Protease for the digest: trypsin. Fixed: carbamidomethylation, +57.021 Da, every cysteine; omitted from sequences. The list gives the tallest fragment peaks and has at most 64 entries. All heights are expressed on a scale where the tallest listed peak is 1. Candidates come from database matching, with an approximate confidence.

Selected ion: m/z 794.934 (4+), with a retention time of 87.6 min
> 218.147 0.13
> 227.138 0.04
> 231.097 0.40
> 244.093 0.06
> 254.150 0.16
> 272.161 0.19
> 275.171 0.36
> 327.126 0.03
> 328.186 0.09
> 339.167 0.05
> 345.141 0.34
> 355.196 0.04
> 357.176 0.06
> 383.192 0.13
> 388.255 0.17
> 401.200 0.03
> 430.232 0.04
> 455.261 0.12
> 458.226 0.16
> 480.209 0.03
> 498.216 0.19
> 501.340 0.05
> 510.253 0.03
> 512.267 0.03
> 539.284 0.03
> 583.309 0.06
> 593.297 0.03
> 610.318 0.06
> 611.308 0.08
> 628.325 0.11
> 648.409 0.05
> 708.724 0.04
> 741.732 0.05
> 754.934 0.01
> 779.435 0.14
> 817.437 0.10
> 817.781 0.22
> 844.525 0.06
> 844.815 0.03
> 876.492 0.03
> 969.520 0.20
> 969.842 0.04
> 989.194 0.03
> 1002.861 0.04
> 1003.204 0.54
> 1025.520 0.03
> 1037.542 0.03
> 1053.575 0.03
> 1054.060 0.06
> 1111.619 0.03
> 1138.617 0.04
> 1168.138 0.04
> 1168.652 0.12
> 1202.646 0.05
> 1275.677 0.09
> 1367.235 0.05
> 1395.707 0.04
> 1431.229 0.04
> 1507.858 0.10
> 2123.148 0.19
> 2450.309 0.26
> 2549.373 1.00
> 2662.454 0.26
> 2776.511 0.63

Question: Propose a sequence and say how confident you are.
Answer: {"AVTENLVDLVWGESRPPRPSEPVFLLGAK": "confident, 99%"}

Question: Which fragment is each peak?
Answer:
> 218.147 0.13 [y2]
> 227.138 0.04 [unknown]
> 231.097 0.40 [int. TE]
> 244.093 0.06 [int. EN]
> 254.150 0.16 [b3-H2O]
> 272.161 0.19 [b3]
> 275.171 0.36 [y3]
> 327.126 0.03 [int. TEN-H2O]
> 328.186 0.09 [int. LVD]
> 339.167 0.05 [int. ENL-H2O]
> 345.141 0.34 [int. TEN]
> 355.196 0.04 [unknown]
> 357.176 0.06 [int. ENL]
> 383.192 0.13 [b4-H2O]
> 388.255 0.17 [y4]
> 401.200 0.03 [b4]
> 430.232 0.04 [unknown]
> 455.261 0.12 [unknown]
> 458.226 0.16 [int. TENL]
> 480.209 0.03 [unknown]
> 498.216 0.19 [b5-NH3]
> 501.340 0.05 [y5]
> 510.253 0.03 [int. PSEPV]
> 512.267 0.03 [unknown]
> 539.284 0.03 [unknown]
> 583.309 0.06 [unknown]
> 593.297 0.03 [unknown]
> 610.318 0.06 [b6-H2O]
> 611.308 0.08 [b6-NH3]
> 628.325 0.11 [b6]
> 648.409 0.05 [y6]
> 708.724 0.04 [unknown]
> 741.732 0.05 [unknown]
> 754.934 0.01 [unknown]
> 779.435 0.14 [unknown]
> 817.437 0.10 [y22^3]
> 817.781 0.22 [unknown]
> 844.525 0.06 [y8]
> 844.815 0.03 [unknown]
> 876.492 0.03 [unknown]
> 969.520 0.20 [unknown]
> 969.842 0.04 [unknown]
> 989.194 0.03 [unknown]
> 1002.861 0.04 [y27^3]
> 1003.204 0.54 [unknown]
> 1025.520 0.03 [unknown]
> 1037.542 0.03 [b10-NH3]
> 1053.575 0.03 [y19-NH3^2]
> 1054.060 0.06 [unknown]
> 1111.619 0.03 [y20^2]
> 1138.617 0.04 [unknown]
> 1168.138 0.04 [y21^2]
> 1168.652 0.12 [unknown]
> 1202.646 0.05 [unknown]
> 1275.677 0.09 [unknown]
> 1367.235 0.05 [unknown]
> 1395.707 0.04 [unknown]
> 1431.229 0.04 [unknown]
> 1507.858 0.10 [y14]
> 2123.148 0.19 [y19]
> 2450.309 0.26 [y22]
> 2549.373 1.00 [y23]
> 2662.454 0.26 [y24]
> 2776.511 0.63 [y25]

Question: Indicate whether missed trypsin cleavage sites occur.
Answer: Missed cleavages: none.

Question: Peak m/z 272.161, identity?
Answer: The identity of the m/z 272.161 peak is b3: the first 3 residues (AVT), charge 1+.